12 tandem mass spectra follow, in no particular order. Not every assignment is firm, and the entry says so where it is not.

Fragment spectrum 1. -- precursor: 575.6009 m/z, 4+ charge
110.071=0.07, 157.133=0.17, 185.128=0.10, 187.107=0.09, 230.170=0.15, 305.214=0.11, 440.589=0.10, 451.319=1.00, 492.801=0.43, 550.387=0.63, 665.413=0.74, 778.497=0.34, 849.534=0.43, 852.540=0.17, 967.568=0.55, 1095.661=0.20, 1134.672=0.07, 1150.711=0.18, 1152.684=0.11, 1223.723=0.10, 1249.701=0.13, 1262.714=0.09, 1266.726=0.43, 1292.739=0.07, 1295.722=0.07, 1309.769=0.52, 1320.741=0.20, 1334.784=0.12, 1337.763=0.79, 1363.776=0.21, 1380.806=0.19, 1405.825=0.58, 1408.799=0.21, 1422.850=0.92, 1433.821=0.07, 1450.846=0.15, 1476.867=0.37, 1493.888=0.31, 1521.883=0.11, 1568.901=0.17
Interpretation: K[TMTpro]DDK[TMTpro]GNAIALDVK[TMTpro]
Est. probability: 80%
Other candidates: [TMTpro]-KDDK[TMTpro]GNAIALDVK[TMTpro] (confidence 20%)
The peaks do not settle the modification site.
Measured neutral mass: 2298.374 Da
Peak labels (best match): [(157.133, "int. AI-CO"), (185.128, "int. AI"), (305.214, "whole tag"), (451.319, "y1"), (550.387, "y2"), (665.413, "y3"), (778.497, "y4"), (849.534, "y5"), (1095.661, "b4"), (1134.672, "b5-H2O"), (1152.684, "b5"), (1249.701, "b6-NH3"), (1266.726, "b6"), (1309.769, "a7"), (1320.741, "b7-NH3"), (1337.763, "b7"), (1422.850, "a8"), (1433.821, "b8-NH3"), (1450.846, "b8"), (1493.888, "a9"), (1521.883, "b9")]

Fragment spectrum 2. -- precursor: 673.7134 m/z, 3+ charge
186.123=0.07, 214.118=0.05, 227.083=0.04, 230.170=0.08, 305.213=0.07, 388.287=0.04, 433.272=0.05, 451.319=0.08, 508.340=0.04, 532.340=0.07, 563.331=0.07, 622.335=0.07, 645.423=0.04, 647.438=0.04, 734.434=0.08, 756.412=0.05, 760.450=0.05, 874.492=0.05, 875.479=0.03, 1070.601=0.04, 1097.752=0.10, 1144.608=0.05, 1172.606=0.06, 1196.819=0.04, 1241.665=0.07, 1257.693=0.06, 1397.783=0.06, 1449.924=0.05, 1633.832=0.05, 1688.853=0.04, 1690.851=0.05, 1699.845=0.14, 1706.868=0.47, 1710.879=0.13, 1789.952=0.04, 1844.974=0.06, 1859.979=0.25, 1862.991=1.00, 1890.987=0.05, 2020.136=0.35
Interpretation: [TMTpro]-TTDVTGSIALPEGK[TMTpro] and a sodium ion in place of a proton (+21.982 Da), position not fixed by the fragments
Est. probability: 35%
Measured neutral mass: 2018.118 Da
Peak labels: [(305.213, "whole tag"), (451.319, "y1"), (508.340, "y2"), (622.335, "b3"), (756.412, "y4"), (1397.783, "y11")]

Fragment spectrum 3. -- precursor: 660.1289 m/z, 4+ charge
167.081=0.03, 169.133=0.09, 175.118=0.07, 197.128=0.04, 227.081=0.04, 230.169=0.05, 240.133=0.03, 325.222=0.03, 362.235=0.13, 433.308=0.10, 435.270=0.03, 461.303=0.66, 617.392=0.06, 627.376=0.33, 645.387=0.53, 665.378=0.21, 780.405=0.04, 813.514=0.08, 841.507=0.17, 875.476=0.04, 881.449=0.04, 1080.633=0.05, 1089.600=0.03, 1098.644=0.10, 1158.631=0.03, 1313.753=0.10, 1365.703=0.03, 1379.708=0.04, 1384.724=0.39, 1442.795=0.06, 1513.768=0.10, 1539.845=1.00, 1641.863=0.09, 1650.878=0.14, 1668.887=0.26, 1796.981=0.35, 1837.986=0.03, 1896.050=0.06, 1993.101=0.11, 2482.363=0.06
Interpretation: GVPSPVK[TMTpro]EPEK[TMTpro]TDMVIFR
Est. probability: 99%
Explained intensity: 38%
Backbone bonds with an ion: 9 of 17
Measured neutral mass: 2636.486 Da
Peak labels: [(175.118, "y1"), (435.270, "y3"), (665.378, "y5"), (780.405, "y6"), (813.514, "int. PSPVK[TMTpro]"), (875.476, "int. PEK[TMTpro]TD"), (881.449, "y7"), (1080.633, "b8-H2O"), (1098.644, "b8"), (1313.753, "y8"), (1442.795, "y9"), (1539.845, "y10"), (1650.878, "y11-H2O"), (1668.887, "y11")]

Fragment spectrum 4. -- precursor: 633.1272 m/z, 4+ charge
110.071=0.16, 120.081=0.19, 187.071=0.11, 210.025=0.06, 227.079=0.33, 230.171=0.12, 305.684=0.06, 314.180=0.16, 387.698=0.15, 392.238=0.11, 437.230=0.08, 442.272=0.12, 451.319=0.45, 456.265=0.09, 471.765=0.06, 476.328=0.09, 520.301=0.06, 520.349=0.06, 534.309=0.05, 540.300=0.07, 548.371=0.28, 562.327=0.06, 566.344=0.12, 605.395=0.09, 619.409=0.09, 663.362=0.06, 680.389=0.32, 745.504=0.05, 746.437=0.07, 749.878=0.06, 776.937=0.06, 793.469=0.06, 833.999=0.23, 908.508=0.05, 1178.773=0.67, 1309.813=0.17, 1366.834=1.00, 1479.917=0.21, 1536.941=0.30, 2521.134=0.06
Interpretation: [TMTpro]-K[TMTpro]ITLNMGLGEAINDK[TMTpro]
Est. probability: 99%
Explained intensity: 54%
Backbone bonds with an ion: 10 of 14
Measured neutral mass: 2528.480 Da
Peak labels: [(187.071, "int. GE"), (451.319, "y1"), (476.328, "b3++"), (566.344, "y2"), (663.362, "y3-NH3"), (680.389, "y3"), (793.469, "y4"), (1178.773, "b5"), (1309.813, "b6"), (1366.834, "b7"), (1479.917, "b8"), (1536.941, "b9")]

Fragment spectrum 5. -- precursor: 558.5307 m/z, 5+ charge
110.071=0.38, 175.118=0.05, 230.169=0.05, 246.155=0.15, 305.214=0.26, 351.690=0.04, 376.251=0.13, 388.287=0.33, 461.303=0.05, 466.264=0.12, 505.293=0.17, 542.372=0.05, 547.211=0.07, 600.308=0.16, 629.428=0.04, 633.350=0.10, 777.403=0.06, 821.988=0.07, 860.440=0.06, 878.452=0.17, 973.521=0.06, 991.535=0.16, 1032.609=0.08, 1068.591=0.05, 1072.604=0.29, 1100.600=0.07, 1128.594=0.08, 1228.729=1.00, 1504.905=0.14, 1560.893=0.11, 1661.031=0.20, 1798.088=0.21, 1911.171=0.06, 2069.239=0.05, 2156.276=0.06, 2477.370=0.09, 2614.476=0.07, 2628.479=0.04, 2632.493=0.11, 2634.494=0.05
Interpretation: [TMTpro]-AEQSGTLHK[TMTpro]PVK[TMTpro]PAGEAR
Est. probability: 99%
Explained intensity: 70%
Backbone bonds with an ion: 13 of 17
Measured neutral mass: 2787.617 Da
Peak labels: [(110.071, "immonium H"), (175.118, "y1"), (246.155, "y2"), (305.214, "whole tag"), (376.251, "b1"), (505.293, "b2"), (600.308, "y6"), (629.428, "int. K[TMTpro]PV"), (633.350, "b3"), (777.403, "b5"), (860.440, "b6-H2O"), (878.452, "b6"), (973.521, "b7-H2O"), (991.535, "b7"), (1032.609, "y7"), (1100.600, "a8"), (1128.594, "b8"), (1228.729, "y9"), (1560.893, "b9"), (1661.031, "y10"), (1798.088, "y11"), (1911.171, "y12"), (2069.239, "y14"), (2156.276, "y15")]

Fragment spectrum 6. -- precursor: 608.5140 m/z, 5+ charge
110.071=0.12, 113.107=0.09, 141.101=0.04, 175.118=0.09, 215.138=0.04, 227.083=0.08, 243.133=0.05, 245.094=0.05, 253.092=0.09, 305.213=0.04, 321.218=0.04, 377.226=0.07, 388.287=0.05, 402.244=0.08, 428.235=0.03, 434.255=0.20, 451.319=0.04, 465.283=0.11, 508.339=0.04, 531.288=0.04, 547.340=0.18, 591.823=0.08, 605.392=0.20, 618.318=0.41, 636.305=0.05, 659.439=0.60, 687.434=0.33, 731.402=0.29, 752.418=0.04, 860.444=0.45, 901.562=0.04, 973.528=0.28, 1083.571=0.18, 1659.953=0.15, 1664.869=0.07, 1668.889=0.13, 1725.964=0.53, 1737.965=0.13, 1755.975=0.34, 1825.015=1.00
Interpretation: HDPLAHAGEADDEGGK[TMTpro]LTAPM[Oxidation]PGK[TMTpro]
Est. probability: 55%
Measured neutral mass: 3037.534 Da
Peak labels: [(110.071, "immonium H"), (253.092, "b2"), (305.213, "whole tag"), (451.319, "y1"), (508.339, "y2"), (605.392, "y3")]

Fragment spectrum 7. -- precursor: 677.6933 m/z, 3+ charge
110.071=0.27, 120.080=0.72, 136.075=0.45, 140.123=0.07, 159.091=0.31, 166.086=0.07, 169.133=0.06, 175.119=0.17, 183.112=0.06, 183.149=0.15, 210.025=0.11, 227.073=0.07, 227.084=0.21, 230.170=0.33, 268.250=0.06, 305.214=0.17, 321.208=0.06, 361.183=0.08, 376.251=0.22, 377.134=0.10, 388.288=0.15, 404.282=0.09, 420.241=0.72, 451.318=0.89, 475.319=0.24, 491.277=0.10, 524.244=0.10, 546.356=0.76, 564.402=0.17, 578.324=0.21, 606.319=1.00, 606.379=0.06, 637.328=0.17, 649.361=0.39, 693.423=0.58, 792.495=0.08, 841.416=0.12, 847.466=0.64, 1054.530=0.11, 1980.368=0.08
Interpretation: [TMTpro]-AVAFVM[Oxidation]DEPLLYGER at M+1
Est. probability: 99%
Explained intensity: 42%
Backbone bonds with an ion: 10 of 14
Measured neutral mass: 2030.058 Da (M+1 peak)
Peak labels: [(120.080, "immonium F"), (136.075, "immonium Y"), (175.119, "y1"), (305.214, "whole tag"), (361.183, "y3"), (376.251, "b1"), (475.319, "b2"), (524.244, "y4"), (546.356, "b3"), (637.328, "y5"), (693.423, "b4"), (792.495, "b5"), (847.466, "y7")]

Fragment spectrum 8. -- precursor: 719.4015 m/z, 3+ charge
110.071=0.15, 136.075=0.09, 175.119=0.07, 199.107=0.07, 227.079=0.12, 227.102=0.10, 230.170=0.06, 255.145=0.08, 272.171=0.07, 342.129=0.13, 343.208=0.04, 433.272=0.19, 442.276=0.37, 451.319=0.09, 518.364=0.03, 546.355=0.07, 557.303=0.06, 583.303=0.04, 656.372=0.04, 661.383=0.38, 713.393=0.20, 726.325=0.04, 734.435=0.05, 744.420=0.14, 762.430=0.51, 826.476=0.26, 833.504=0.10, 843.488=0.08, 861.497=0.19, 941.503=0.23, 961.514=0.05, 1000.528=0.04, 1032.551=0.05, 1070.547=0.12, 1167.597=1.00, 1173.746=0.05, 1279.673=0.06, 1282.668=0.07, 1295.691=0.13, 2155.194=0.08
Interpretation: QLDTVK[TMTpro]PEDLGVDVAPR
Est. probability: 99%
Explained intensity: 49%
Backbone bonds with an ion: 10 of 16
Measured neutral mass: 2155.183 Da
Peak labels: [(175.119, "y1"), (199.107, "int. PE-CO"), (227.102, "int. PE"), (255.145, "y2-NH3"), (272.171, "y2"), (342.129, "int. PED"), (343.208, "y3"), (442.276, "y4"), (656.372, "y6"), (713.393, "y7"), (826.476, "y8"), (941.503, "y9"), (1070.547, "y10"), (1167.597, "y11")]

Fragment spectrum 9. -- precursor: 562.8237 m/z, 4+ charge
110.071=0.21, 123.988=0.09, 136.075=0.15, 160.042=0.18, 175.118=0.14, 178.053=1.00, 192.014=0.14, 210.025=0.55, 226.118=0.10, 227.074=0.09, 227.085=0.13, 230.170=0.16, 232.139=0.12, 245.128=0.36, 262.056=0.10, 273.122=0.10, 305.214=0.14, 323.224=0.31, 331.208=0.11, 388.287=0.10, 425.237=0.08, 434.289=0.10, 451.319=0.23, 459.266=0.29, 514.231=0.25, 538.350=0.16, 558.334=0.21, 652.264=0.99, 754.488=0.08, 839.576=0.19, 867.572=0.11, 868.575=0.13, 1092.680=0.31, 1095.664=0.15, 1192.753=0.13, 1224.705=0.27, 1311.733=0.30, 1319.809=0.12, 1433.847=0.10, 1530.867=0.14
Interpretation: AIK[TMTpro]HLPQVQGGEQVQVGR
Est. probability: 99%
Explained intensity: 26%
Backbone bonds with an ion: 10 of 17
Measured neutral mass: 2247.266 Da
Peak labels: [(110.071, "immonium H"), (175.118, "y1"), (232.139, "y2"), (305.214, "whole tag"), (331.208, "y3"), (434.289, "b5++"), (459.266, "y4"), (558.334, "y5"), (754.488, "b4"), (839.576, "a5"), (867.572, "b5"), (1092.680, "b7"), (1319.809, "b9"), (1433.847, "b11")]

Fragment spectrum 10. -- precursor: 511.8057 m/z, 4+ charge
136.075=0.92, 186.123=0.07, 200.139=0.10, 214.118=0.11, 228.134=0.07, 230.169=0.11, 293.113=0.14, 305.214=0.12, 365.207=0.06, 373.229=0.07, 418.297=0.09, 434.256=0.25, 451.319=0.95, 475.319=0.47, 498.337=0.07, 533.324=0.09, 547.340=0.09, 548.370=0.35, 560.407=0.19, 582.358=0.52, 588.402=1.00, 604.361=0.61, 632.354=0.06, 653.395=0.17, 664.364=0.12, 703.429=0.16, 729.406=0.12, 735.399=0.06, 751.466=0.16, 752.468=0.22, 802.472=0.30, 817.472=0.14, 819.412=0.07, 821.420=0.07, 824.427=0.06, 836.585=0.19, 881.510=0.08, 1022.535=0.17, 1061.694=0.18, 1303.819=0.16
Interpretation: [TMTpro]-ELGVNVNLVGGT[Dehydrated]GPK[TMTpro]
Est. probability: 85%
Explained intensity: 35%
Backbone bonds with an ion: 9 of 14
Measured neutral mass: 2043.194 Da
Peak labels: [(214.118, "int. VGG"), (305.214, "whole tag"), (373.229, "y5++"), (434.256, "b1"), (451.319, "y1"), (547.340, "b2"), (548.370, "y2"), (604.361, "b3"), (703.429, "b4"), (802.472, "y6"), (817.472, "b5")]

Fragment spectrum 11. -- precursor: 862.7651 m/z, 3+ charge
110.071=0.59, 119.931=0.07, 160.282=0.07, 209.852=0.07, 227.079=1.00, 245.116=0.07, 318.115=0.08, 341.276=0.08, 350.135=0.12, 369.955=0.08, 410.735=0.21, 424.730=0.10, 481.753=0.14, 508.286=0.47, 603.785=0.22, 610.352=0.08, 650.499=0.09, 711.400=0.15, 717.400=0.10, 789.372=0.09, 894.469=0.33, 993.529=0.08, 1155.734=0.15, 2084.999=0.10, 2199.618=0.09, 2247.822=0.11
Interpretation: [TMTpro]-FASTHNEDSAQTVSLADYVGR[Methyl]
Est. probability: 30%
Measured neutral mass: 2585.273 Da
Peak labels: [(110.071, "immonium H"), (350.135, "int. ADY"), (424.730, "b5++"), (481.753, "b6++"), (508.286, "y4"), (603.785, "b8++"), (610.352, "b3"), (711.400, "b4"), (894.469, "y8"), (993.529, "y9")]

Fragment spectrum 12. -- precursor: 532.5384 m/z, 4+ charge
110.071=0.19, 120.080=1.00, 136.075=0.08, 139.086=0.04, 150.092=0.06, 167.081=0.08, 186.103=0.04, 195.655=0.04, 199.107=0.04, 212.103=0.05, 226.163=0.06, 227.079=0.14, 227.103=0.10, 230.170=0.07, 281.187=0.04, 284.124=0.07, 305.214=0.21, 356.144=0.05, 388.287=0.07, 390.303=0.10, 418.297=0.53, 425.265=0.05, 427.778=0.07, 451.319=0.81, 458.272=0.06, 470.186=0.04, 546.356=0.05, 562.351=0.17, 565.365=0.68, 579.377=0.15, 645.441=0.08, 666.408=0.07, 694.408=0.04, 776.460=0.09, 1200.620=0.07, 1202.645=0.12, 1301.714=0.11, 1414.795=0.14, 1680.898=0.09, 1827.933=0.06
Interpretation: [TMTpro]-IFPNS[Dehydrated]PEENFSQK[TMTpro]
Est. probability: 40%
Other candidates: [TMTpro]-IFPNSPE[Dehydrated]ENFSQK[TMTpro] (confidence 25%); [TMTpro]-IFPNSPEE[Dehydrated]NFSQK[TMTpro] (confidence 25%)
The peaks do not settle the modification site.
Measured neutral mass: 2126.124 Da
Peak labels (best match): [(120.080, "immonium F"), (139.086, "int. S[Dehydrated]P-CO"), (167.081, "int. S[Dehydrated]P"), (199.107, "int. PE-CO"), (212.103, "int. PN"), (226.163, "y1++"), (227.103, "int. PE"), (305.214, "whole tag"), (356.144, "int. PEE"), (390.303, "a1"), (418.297, "b1"), (451.319, "y1"), (470.186, "int. PEEN"), (562.351, "y2-NH3"), (565.365, "b2"), (579.377, "y2"), (666.408, "y3"), (776.460, "b4"), (1200.620, "b8")]

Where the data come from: Peptides were generated by digestion with trypsin. Instrument = Orbitrap Exploris 480. Where isotope peaks gave a fragment's charge, it was converted to its singly charged m/z.